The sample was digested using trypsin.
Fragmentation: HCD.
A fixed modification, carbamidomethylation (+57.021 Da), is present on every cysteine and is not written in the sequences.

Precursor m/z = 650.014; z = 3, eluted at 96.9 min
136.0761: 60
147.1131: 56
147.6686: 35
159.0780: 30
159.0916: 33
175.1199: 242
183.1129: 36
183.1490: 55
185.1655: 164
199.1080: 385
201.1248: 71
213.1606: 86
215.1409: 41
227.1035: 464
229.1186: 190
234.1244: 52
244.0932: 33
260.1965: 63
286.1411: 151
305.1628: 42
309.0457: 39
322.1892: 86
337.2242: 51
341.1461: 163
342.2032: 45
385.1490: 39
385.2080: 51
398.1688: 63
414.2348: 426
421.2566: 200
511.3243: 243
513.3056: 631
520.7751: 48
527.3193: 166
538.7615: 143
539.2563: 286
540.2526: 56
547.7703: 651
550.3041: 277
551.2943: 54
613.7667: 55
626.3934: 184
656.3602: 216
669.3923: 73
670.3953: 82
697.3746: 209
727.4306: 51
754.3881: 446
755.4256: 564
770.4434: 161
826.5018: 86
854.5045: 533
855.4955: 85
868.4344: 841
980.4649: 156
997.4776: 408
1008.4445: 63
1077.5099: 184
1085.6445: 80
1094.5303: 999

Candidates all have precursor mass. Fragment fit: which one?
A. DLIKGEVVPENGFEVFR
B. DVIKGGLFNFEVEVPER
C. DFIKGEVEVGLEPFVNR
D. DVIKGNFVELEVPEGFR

A, i.e. DLIKGEVVPENGFEVFR. Looking at matched b and y ions, we get 16 for A, 3 for B, 1 for C and 3 for D.

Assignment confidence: secure
Fragment assignments:
175.1199 y1
199.1080 int. PE-CO
201.1248 a2
227.1035 int. PE
229.1186 b2
244.0932 int. EN
286.1411 int. GEV
305.1628 y2-NH3
322.1892 y2
341.1461 int. PEN
342.2032 b3
385.2080 int. GEVV
398.1688 int. PENG
414.2348 int. KGEV
421.2566 y3
527.3193 b5
538.7615 y9-H2O++
539.2563 y9-NH3++
547.7703 y9++
550.3041 y4
656.3602 b6
697.3746 y5
754.3881 y6
755.4256 b7
826.5018 a8
854.5045 b8
868.4344 y7
980.4649 y8-NH3
997.4776 y8
1077.5099 y9-NH3
1094.5303 y9